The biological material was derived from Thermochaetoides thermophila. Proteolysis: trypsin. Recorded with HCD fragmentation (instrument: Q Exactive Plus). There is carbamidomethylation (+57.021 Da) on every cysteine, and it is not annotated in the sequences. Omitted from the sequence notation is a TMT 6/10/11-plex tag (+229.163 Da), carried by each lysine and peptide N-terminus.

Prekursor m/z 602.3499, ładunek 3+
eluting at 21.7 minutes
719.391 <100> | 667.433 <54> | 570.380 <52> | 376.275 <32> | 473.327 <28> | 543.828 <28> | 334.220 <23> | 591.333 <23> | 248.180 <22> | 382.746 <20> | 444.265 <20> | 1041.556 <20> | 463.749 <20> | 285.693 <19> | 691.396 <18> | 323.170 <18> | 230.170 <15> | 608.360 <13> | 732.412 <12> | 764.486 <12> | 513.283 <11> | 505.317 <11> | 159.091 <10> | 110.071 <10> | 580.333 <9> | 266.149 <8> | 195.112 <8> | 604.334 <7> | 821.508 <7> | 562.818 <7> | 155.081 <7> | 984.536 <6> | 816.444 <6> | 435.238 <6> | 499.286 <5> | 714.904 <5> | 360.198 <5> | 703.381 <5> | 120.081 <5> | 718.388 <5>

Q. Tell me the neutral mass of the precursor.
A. 1804.028 Da = 3 × (m/z − 1.00728).

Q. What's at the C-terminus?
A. The residue is lysine (K).

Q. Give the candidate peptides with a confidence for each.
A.
- VDFQPPAGPPPPK, very strong, 99%

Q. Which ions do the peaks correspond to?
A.
- 376.28: y(1)
- 473.33: y(2)
- 570.38: y(3)
- 285.69: y(3)++
- 667.43: y(4)
- 334.22: y(4)++
- 764.49: y(5)
- 382.75: y(5)++
- 821.51: y(6)
- 543.83: y(9)++
- 444.27: b(2)
- 591.33: b(3)
- 719.39: b(4)
- 816.44: b(5)
- 984.54: b(7)
- 1041.56: b(8)
- 691.40: a(4)
- 155.08: int GP
- 195.11: int PP
- 266.15: int PPA
- 323.17: int QPP
- 120.08: Imm-F
- 230.17: intact tag

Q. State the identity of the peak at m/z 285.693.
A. Assignment for m/z 285.693: y(3)++, i.e. the last 3 residues (PPK), charge 2+.